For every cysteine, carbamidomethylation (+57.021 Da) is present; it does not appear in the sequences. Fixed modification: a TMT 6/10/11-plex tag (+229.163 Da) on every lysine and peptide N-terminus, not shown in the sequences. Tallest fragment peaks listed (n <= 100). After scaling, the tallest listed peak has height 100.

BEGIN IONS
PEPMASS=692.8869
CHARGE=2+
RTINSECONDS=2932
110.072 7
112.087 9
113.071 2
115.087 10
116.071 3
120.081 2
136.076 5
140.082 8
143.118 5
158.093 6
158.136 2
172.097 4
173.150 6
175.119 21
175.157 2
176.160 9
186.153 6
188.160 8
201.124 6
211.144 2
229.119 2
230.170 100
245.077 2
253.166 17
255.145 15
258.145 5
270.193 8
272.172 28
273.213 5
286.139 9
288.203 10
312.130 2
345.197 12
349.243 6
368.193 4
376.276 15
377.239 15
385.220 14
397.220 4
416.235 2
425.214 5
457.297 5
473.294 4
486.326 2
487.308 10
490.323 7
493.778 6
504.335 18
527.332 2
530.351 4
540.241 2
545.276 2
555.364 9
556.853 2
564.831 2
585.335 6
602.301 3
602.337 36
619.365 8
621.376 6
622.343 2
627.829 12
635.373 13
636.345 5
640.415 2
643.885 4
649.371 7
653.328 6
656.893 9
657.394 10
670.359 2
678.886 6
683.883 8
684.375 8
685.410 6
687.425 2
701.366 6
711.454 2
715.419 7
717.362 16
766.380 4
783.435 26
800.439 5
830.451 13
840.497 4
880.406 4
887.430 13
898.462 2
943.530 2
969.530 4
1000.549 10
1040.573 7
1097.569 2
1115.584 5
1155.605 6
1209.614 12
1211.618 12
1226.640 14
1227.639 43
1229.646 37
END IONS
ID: DAEGVEGLIPR
Est. probability: 0.99
Modifications: only the fixed ones; Chemical formula: C57[13C]4H102N15[15N]O20; Calculated mass: 1383.7561 Da; Matched intensity: 29%; Cleavages seen: 9 of 10; From protein: Nephrocystin-1 (Nphp1, Q9QY53); Protein positions: 197-207; Protein's organism: Mus musculus; Residues whose order the peaks leave open: none
Matched peaks: immonium R-NH3 = 112.09, y1-NH3 = 158.09, y1 = 175.12, cleaved tag = 230.17, y2-NH3 = 255.15, y2 = 272.17, b1 = 345.20, b2 = 416.24, b3 = 545.28, y5 = 555.36, b4 = 602.30, precursor-H2O^2 = 683.88, precursor-NH3^2 = 684.38, b5 = 701.37, y8 = 840.50, b7 = 887.43, y9 = 969.53, y10 = 1040.57

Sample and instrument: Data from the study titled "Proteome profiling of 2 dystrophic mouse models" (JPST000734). In terms of species, the sample is from Mus musculus. The sample: strain: C57BL/6 background; material: tibialis anterior muscle; health: mixed: healthy and Duchenne muscular dystrophy models; time: 16 weeks of age; multiplexed genotypes: wild type, mdx, mdx52 (3 mice each); fraction: IEF fraction 19. Cleaved with trypsin. The mass spectrometer used was Q Exactive, with HCD as the fragmentation method.